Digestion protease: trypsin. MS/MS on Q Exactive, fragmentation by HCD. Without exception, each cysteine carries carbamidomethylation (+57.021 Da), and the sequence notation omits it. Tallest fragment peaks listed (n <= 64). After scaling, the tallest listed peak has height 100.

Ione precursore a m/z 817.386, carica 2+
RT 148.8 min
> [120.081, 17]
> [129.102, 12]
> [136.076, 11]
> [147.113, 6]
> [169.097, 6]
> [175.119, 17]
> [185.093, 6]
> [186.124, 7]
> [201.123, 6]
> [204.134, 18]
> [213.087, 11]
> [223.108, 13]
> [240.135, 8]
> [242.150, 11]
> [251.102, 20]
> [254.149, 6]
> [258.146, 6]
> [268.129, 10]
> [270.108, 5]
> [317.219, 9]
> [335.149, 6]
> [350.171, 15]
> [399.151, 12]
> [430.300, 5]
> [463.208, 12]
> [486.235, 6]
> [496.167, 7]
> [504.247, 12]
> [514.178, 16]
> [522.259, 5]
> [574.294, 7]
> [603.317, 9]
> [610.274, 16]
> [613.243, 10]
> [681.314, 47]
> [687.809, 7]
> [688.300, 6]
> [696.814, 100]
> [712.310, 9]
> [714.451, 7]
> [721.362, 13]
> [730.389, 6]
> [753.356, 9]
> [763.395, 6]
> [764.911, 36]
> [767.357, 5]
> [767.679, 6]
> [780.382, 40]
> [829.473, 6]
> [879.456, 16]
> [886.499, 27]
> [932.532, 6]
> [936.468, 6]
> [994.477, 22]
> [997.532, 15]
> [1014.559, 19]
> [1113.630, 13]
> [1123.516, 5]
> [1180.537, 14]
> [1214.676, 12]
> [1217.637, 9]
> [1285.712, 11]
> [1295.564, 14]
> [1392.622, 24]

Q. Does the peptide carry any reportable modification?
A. No modifications to list.

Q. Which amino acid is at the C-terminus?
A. It is arginine (R).

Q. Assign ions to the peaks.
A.
imm F	120.081
y1	175.119
int PD-CO	185.093
int PD	213.087
b3	242.150
int PDG	270.108
y2	335.149
int PDGE	399.151
y3	463.208
int PDGED	514.178
y4	610.274
int PDGEDV	613.243
y5	681.314
y12-H2O++	687.809
y12-NH3++	688.300
y12++	696.814
y13++	753.356
y6	780.382
y7	879.456
y8	994.477
y9	1123.516
y10	1180.537
y11	1295.564
y12	1392.622

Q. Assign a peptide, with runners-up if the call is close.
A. AGLPDGEDVVAFQCR (prob. 0.99)

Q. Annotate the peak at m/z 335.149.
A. The ion at m/z 335.149 is y2, corresponding to the last 2 residues (CR), charge 1+.